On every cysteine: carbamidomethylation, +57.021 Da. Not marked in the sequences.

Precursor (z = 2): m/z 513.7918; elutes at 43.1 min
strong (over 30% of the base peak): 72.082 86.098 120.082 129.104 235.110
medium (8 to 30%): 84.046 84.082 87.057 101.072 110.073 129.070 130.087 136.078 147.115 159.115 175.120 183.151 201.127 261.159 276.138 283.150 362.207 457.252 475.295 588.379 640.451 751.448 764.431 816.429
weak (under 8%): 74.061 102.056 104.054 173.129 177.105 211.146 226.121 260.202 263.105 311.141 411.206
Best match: AGFYIITNK (near certain)
Mods: none
Monoisotopic mass: 1025.5546 Da
Precursor error: +14.1 ppm
Share of listed intensity explained: 66%
Bond coverage: 7 of 8
From protein: Structural maintenance of chromosomes protein 4 (SMC4, Q9NTJ3)
Position in protein: 1137-1145
Precursor neutral mass: 1025.569 Da
Termini: one end was not made by the enzyme
Annotated peaks: y1 +K at 147.115 | y2 +N at 261.159 | y3 +T at 362.207 | y4 +I at 475.295 | y5 +I at 588.379 | y6 +Y at 751.448 | b2 +AG at 129.070 | b3 +F at 276.138 | y1-H2O at 129.104 | y1-NH3 at 130.087 | a2 at 101.072 | FY-CO internal at 283.150 | FY internal at 311.141 | immonium T at 74.061 | immonium K-NH3 at 84.082 | immonium L/I at 86.098 | immonium N at 87.057 | immonium F at 120.082 | immonium Y at 136.078

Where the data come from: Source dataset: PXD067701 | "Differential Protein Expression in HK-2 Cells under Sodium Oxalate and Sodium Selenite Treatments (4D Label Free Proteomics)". Sample origin: Homo sapiens. Sample conditions: strain: HK-2; material: cells; treatment: sodium oxalate. Proteins were proteolysed with trypsin. Mass spectrometer Q Exactive, fragmentation HCD.